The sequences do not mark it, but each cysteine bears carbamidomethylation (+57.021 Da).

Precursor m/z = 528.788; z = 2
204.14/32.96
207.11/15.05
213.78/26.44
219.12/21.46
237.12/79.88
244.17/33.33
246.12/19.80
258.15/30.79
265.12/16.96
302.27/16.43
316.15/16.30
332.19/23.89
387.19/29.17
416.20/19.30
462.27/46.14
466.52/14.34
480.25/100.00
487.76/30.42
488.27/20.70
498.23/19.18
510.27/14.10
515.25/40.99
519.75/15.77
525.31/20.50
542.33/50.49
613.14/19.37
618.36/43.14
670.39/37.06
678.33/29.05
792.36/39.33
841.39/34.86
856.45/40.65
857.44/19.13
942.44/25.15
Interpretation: K(+72.02)GEGAPIQGK
Assignment confidence: likely
Assignments: {"542.33": "y5", "515.25": "b5", "856.45": "y9", "670.39": "y7", "204.14": "y2", "258.15": "b2", "387.19": "b3", "332.19": "y3", "525.31": "y5-NH3", "498.23": "b5-NH3"}

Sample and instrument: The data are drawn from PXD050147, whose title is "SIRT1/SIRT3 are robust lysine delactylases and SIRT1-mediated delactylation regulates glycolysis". The origin of the sample is Homo sapiens. The study asks whether the sirtuins SIRT1 and SIRT3 remove lysine lactylation (Kla) and which proteins they target. Proteins from wild-type, SIRT1 knockout and SIRT3 knockout HepG2 cells were digested, and lactylated or acetylated peptides were enriched with pan-specific antibodies and quantified. Sample conditions: strain: HepG2; material: cells; health: hepatoblastoma; genotype: SIRT1 knockout; extract: lysine lactylation peptide enrichment (pan anti-Kla). Protein digestion was performed with trypsin. Fragmentation: HCD; instrument: Q Exactive HF.